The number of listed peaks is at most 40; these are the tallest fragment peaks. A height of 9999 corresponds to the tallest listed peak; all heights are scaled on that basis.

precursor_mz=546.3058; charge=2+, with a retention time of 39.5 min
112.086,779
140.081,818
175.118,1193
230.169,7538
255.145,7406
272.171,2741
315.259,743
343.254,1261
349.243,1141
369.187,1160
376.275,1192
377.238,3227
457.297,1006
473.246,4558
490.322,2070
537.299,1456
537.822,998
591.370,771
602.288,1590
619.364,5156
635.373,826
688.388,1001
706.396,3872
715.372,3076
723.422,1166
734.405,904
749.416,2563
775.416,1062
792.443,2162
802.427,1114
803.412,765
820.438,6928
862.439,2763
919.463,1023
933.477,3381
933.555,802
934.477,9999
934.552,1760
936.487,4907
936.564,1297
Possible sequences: {"[TMT6plex]-FLESNPR": 0.99}
Chemical formula: C46[13C]4H79N12[15N]O14
Calculated mass: 1090.5974 Da
Mass error: -0.3 ppm
Matched intensity: 61%
Bond coverage: 6 of 6
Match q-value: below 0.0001
Protein match: Cystathionine gamma-lyase (CTH, A0ABI7Y2U1)
Observed mass: 1090.597 Da
Residues the ladder does not order: none
Fragment assignments: 112.086 immonium R-NH3, 175.118 y1, 230.169 tag ion, 255.145 y2-NH3, 272.171 y2, 349.243 a1, 369.187 y3-NH3, 377.238 b1, 473.246 y4, 490.322 b2, 537.299 p-H2O 2+, 591.370 a3, 602.288 y5, 619.364 b3, 688.388 b4-H2O, 706.396 b4, 715.372 y6, 792.443 a5, 802.427 b5-H2O, 803.412 b5-NH3, 820.438 b5

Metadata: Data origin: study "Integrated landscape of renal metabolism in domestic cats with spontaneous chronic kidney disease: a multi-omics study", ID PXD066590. Biological source: Felis catus. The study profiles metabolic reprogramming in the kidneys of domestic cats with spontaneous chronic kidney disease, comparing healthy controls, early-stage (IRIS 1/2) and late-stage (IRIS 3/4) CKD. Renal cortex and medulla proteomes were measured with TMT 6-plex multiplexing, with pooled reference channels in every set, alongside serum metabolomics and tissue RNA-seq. The sample: material: kidney cortex. The proteins underwent trypsin digestion. Acquired on Orbitrap Fusion Lumos.